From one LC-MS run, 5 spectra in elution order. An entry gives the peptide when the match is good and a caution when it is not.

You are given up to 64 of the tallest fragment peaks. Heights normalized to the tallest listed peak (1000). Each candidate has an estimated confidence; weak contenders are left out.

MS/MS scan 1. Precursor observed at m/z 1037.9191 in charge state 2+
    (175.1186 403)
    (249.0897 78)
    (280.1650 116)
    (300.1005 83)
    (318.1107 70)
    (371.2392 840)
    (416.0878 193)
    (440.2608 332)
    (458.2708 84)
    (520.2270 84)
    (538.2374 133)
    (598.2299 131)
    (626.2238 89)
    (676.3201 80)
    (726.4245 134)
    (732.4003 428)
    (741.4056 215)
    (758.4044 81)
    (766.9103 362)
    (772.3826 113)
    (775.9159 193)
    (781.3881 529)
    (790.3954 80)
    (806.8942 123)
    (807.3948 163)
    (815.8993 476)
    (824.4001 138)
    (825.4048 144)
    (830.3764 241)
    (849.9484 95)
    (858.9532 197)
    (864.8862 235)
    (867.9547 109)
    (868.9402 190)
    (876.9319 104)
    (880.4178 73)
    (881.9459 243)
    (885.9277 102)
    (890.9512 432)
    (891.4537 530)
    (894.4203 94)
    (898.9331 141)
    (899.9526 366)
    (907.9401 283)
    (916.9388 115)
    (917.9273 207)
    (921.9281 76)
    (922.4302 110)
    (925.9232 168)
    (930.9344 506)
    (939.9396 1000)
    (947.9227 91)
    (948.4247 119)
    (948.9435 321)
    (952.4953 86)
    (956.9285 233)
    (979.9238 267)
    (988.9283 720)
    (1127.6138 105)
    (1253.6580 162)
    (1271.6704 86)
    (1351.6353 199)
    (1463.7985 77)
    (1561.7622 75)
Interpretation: M(ox)TS(ph)PIGS(ph)GSEKSAKS(ph)PVR
Reliability: 80%
Other contenders: M(ox)TS(ph)PIGSGS(ph)EKSAKS(ph)PVR, probability 15%
The doubt is over which residue is modified.
Annotated peaks (first sequence): 175.1186 is y(1); 371.2392 is y(3); 538.2374 is y(4); 824.4001 is y(7); 952.4953 is y(8); 830.3764 is y(15)^2; 249.0897 is b(2); 416.0878 is b(3); 626.2238 is b(5); 440.2608 is y(4)-H3PO4; 520.2270 is y(4)-H2O; 726.4245 is y(7)-H3PO4; 1127.6138 is y(11)-H3PO4; 1351.6353 is y(13)-H3PO4; 676.3201 is y(13)-H3PO4^2; 1561.7622 is y(15)-H3PO4; 781.3881 is y(15)-H3PO4^2; 864.8862 is y(16)-H3PO4^2; 318.1107 is b(3)-H3PO4; 598.2299 is a(5); 988.9283 is p-H3PO4^2; 825.4048 is y(7) 13C

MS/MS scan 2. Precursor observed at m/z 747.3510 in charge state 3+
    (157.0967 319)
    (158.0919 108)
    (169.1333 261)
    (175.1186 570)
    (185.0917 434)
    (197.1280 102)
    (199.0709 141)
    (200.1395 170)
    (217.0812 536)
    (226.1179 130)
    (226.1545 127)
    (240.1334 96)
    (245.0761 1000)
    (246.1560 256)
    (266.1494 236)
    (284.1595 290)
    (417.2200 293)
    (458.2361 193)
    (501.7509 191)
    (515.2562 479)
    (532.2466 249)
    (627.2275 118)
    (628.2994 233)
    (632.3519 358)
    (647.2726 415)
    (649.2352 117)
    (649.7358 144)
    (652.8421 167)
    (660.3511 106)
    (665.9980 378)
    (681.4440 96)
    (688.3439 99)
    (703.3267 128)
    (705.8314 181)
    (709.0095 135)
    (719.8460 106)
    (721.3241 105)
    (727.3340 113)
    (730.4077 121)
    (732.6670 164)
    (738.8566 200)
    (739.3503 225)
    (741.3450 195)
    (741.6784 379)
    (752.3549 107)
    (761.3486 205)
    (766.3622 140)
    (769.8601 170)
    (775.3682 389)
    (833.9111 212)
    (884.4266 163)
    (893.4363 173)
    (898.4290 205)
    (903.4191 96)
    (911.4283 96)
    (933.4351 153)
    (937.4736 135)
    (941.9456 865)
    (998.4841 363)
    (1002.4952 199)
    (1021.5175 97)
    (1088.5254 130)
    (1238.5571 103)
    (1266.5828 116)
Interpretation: DEISEKQATVDNLKDDNQR, carrying a sodium ion in place of a proton (+21.982 Da) at an undetermined site
Reliability: 90%
Other contenders: none
Annotated peaks: 175.1186 is y(1); 417.2200 is y(3); 532.2466 is y(4); 647.2726 is y(5); 775.3682 is y(6); 1002.4952 is y(8); 501.7509 is y(8)^2; 705.8314 is y(12)^2; 769.8601 is y(13)^2; 833.9111 is y(14)^2; 898.4290 is y(15)^2; 941.9456 is y(16)^2; 628.2994 is y(16)^3; 998.4841 is y(17)^2; 665.9980 is y(17)^3; 709.0095 is y(18)^3; 245.0761 is b(2); 1238.5571 is b(11); 158.0919 is y(1)-NH3; 761.3486 is y(13)-NH3^2; 933.4351 is y(16)-NH3^2; 217.0812 is a(2); 741.3450 is p-H2O^3; 741.6784 is p-NH3^3

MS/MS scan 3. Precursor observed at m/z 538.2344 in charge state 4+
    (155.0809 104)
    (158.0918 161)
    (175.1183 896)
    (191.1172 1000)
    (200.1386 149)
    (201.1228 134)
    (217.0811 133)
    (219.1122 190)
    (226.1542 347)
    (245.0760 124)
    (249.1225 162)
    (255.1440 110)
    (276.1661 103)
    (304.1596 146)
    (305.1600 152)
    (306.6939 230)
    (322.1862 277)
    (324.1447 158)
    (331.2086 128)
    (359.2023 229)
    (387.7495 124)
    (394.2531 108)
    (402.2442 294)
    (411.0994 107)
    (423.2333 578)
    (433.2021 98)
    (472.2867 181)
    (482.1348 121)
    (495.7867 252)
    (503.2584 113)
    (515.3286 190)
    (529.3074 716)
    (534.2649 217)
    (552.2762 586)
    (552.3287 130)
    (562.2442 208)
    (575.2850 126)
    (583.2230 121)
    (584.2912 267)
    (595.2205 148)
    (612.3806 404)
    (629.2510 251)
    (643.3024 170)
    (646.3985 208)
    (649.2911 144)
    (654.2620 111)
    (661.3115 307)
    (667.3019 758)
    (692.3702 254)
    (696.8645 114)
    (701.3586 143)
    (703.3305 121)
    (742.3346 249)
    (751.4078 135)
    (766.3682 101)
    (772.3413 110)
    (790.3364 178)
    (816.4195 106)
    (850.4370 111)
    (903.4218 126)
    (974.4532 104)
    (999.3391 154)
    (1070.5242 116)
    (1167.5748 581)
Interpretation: C(cys)STALM(ox)NGKDLDVDETFR
Reliability: 85%
Other contenders: none
PTMs: cysteinylation on C1 and oxidation on M6; Molecular formula: C86H140N24O34S3; Stretches of unproven order: S2-T3, M6-D12
Annotated peaks: 175.1183 is y(1); 322.1862 is y(2); 423.2333 is y(3); 552.2762 is y(4); 667.3019 is y(5); 766.3682 is y(6); 643.3024 is y(17)^3; 411.0994 is b(3); 482.1348 is b(4); 595.2205 is b(5); 158.0918 is y(1)-NH3; 305.1600 is y(2)-NH3; 534.2649 is y(4)-H2O; 649.2911 is y(5)-H2O

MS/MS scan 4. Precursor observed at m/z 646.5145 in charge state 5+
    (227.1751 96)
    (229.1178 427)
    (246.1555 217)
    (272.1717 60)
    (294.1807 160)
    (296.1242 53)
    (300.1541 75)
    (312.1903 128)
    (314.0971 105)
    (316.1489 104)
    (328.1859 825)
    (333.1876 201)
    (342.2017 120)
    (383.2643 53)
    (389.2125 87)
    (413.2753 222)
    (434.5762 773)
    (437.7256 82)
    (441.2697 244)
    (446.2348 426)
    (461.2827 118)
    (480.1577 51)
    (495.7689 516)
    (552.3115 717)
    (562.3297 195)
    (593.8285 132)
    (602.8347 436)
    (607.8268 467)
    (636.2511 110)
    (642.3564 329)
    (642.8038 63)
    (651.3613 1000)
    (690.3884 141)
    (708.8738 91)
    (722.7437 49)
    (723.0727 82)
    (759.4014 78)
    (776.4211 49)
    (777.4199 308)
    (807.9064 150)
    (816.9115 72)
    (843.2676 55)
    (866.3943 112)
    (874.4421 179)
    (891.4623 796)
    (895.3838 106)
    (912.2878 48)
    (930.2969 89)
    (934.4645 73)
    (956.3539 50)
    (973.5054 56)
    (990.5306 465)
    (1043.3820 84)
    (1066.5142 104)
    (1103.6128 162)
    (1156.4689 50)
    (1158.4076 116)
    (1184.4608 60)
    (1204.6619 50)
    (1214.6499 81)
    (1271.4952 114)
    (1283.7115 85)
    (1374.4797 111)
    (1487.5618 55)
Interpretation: LVDIIC(cys)EKM(ox)SESLDTDPTLVNSQTKGTR
Reliability: 75%
Other contenders: none
Annotated peaks: 333.1876 is y(3); 461.2827 is y(4); 562.3297 is y(5); 690.3884 is y(6); 777.4199 is y(7); 389.2125 is y(7)^2; 891.4623 is y(8); 446.2348 is y(8)^2; 990.5306 is y(9); 495.7689 is y(9)^2; 1103.6128 is y(10); 552.3115 is y(10)^2; 1204.6619 is y(11); 602.8347 is y(11)^2; 651.3613 is y(12)^2; 434.5762 is y(12)^3; 708.8738 is y(13)^2; 759.4014 is y(14)^2; 816.9115 is y(15)^2; 328.1859 is b(3); 441.2697 is b(4); 874.4421 is y(8)-NH3; 437.7256 is y(8)-NH3^2; 973.5054 is y(9)-NH3; 593.8285 is y(11)-H2O^2; 1283.7115 is y(12)-H2O; 642.3564 is y(12)-H2O^2; 807.9064 is y(15)-H2O^2; 413.2753 is a(4); 227.1751 is int II; 229.1178 is int DI; 294.1807 is int PTL-H2O; 312.1903 is int PTL; 316.1489 is int SLD; 342.2017 is int DII; 480.1577 is int C(cys)EK

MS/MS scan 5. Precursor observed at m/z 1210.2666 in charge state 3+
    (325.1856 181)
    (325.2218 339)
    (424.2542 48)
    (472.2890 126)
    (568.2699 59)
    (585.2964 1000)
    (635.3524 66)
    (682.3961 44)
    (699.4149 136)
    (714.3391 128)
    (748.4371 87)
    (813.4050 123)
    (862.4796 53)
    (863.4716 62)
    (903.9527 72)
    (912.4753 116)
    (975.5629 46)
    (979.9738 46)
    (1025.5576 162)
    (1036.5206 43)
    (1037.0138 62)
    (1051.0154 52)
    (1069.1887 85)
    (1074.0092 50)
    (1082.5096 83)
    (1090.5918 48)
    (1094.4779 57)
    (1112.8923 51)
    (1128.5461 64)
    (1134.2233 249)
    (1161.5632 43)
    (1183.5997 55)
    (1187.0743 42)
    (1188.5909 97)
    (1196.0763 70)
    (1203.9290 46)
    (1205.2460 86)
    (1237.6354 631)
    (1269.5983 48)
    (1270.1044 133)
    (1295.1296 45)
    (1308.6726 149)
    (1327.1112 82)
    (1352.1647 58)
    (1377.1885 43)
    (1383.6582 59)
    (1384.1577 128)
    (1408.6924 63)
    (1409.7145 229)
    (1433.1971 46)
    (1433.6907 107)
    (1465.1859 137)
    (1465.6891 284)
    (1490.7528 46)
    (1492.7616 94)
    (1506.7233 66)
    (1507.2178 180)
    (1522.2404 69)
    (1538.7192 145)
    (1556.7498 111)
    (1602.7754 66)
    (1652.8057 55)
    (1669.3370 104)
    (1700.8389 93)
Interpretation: NLPVKFYIDESEEKEHLM(ox)TAPDIVVEPPSER via the M+1 peak
Reliability: 99%
Other contenders: none
PTMs: oxidation on M18; Molecular formula: C161H251N39O54S; Stretches of unproven order: N1-L2, E10-S11, E12-E15, P21-D22, P27-R31
Annotated peaks: 585.2964 is y(5); 714.3391 is y(6); 813.4050 is y(7); 912.4753 is y(8); 1025.5576 is y(9); 1237.6354 is y(11); 1308.6726 is y(12); 1409.7145 is y(13); 1556.7498 is y(14); 903.9527 is y(16)^2; 1161.5632 is y(20)^2; 1269.5983 is y(22)^2; 1327.1112 is y(23)^2; 1383.6582 is y(24)^2; 1465.1859 is y(25)^2; 1538.7192 is y(26)^2; 1602.7754 is y(27)^2; 1700.8389 is y(29)^2; 1134.2233 is y(29)^3; 325.1856 is b(3); 424.2542 is b(4); 699.4149 is b(6); 862.4796 is b(7); 975.5629 is b(8); 1090.5918 is b(9); 979.9738 is b(16)^2; 1036.5206 is b(17)^2; 1196.0763 is b(20)^2; 1522.2404 is b(26)^2; 568.2699 is y(5)-NH3; 1492.7616 is y(14)-CH4SO; 1652.8057 is y(15)-NH3; 1506.7233 is y(26)-CH4SO^2; 682.3961 is b(6)-NH3; 1187.0743 is b(20)-H2O^2; 1188.5909 is p-CH4SO^3; 1203.9290 is p-H2O^3; 325.2218 is int PVK; 472.2890 is int PVKF; 635.3524 is int PVKFY; 748.4371 is int PVKFYI; 1037.0138 is b(17)^2 13C; 1270.1044 is y(22)^2 13C; 1384.1577 is y(24)^2 13C; 1465.6891 is y(25)^2 13C; 1507.2178 is y(26)-CH4SO^2 13C

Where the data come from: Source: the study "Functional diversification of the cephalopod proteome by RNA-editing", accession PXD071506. The study's record names Homo sapiens and Doryteuthis pealeii. Multi-protease digestion for abundance proteomics, phosphopeptide enrichment, and solvent-shift protein stability assays; LC-MS/MS on an Orbitrap Exploris 480. The peptides come from proteins digested with trypsin. Which instrument and fragmentation? Orbitrap Exploris 480 and HCD.